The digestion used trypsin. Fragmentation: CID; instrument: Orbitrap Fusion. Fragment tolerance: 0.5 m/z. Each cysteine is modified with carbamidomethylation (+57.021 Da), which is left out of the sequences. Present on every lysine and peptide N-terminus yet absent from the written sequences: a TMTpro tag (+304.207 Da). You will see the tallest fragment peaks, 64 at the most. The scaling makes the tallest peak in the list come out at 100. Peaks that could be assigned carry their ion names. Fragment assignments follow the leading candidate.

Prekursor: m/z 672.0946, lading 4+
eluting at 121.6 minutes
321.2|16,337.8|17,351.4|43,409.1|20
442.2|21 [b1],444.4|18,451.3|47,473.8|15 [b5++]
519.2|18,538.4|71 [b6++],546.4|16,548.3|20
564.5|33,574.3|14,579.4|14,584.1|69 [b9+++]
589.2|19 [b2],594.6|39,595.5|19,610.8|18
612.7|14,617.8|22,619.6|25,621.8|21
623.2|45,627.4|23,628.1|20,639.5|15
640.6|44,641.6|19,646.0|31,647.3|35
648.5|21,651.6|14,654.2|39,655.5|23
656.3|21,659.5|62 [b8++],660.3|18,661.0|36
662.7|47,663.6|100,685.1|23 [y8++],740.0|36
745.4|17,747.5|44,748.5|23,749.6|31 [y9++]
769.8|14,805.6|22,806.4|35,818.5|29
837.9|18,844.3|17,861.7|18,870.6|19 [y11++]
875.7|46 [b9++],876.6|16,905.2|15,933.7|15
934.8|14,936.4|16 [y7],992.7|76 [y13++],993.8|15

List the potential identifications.
HFIDEELEKMDCVQQR (prob. 0.99)

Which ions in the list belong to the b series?
b1, b2, b5, b6, b8 and b9.